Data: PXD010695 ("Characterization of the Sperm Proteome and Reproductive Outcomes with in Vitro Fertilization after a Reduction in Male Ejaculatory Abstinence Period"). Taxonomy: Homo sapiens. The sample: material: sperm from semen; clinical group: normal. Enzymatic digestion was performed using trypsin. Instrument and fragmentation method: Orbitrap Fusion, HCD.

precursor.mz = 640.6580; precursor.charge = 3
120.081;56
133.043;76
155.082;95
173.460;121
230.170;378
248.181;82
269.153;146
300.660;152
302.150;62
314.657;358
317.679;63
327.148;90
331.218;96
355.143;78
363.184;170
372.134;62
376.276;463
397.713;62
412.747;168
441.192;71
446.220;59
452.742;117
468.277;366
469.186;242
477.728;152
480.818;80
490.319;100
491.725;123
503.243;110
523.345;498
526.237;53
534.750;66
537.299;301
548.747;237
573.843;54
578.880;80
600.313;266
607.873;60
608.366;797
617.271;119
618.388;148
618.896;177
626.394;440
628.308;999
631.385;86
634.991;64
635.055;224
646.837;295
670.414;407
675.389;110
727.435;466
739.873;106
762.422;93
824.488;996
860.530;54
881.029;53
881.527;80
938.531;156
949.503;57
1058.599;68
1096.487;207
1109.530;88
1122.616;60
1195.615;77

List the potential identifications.
[+229.1629]-THC[+57.0215]PPC[+57.0215]NPGFFK[+229.1629]
Confidence in the match: confident
Next best: none found

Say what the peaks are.
ion	m/z
b3	628.308
y5	824.488
y2	523.345
y4	727.435
y1	376.276
y3	670.414
tag ion	230.170
b2	468.277
b3²⁺	314.657
y9²⁺	646.837
a3	600.313
PPC[+57.0215]N internal	469.186
b7²⁺	548.747
b7	1096.487
b4²⁺	363.184
y5²⁺	412.747
y6	938.531
b6²⁺	491.725
b9-NH3²⁺	617.271
b1	331.218
PG internal	155.082
C[+57.0215]PP internal	355.143
y8	1195.615
immonium C(cam)	133.043
precursor-NH3³⁺	634.991
PGF internal	302.150
PC[+57.0215]N internal	372.134
immonium F	120.081

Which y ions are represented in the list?
y1, y2, y3, y4, y5, y6, y8 and y9.

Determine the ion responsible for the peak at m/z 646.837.
m/z 646.837 is labelled y9²⁺, which refers to the last 9 residues (PPCNPGFFK), charge 2+.

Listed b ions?
b1, b2, b3, b4, b6 and b7.